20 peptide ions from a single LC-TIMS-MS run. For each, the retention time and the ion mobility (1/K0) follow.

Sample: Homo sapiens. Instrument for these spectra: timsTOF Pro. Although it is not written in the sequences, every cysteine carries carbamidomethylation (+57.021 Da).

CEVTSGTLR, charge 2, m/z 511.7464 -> 1/K0 0.834, RT 24.2 min
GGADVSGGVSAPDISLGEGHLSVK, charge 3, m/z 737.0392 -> 1/K0 0.998, RT 61.1 min
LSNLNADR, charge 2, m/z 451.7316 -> 1/K0 0.802, RT 19.0 min
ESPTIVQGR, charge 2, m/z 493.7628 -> 1/K0 0.825, RT 24.5 min
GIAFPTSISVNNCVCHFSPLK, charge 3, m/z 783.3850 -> 1/K0 0.937, RT 76.7 min
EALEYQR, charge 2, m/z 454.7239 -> 1/K0 0.806, RT 22.9 min
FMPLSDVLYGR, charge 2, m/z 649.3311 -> 1/K0 0.967, RT 77.2 min
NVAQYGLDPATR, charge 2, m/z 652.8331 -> 1/K0 0.942, RT 40.6 min
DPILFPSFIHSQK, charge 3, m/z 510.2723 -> 1/K0 0.847, RT 72.6 min
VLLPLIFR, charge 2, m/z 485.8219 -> 1/K0 0.855, RT 87.2 min
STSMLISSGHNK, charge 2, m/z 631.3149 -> 1/K0 0.962, RT 20.8 min
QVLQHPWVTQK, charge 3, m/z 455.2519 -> 1/K0 0.800, RT 34.2 min
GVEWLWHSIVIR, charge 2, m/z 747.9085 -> 1/K0 1.025, RT 82.7 min
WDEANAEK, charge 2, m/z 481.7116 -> 1/K0 0.822, RT 19.2 min
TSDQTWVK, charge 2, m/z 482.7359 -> 1/K0 0.812, RT 23.8 min
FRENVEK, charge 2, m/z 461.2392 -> 1/K0 0.820, RT 7.4 min
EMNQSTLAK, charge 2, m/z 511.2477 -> 1/K0 0.885, RT 19.5 min
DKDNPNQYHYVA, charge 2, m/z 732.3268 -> 1/K0 0.975, RT 27.9 min
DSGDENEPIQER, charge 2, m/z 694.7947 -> 1/K0 0.936, RT 25.1 min
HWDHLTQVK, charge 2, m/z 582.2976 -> 1/K0 0.911, RT 23.5 min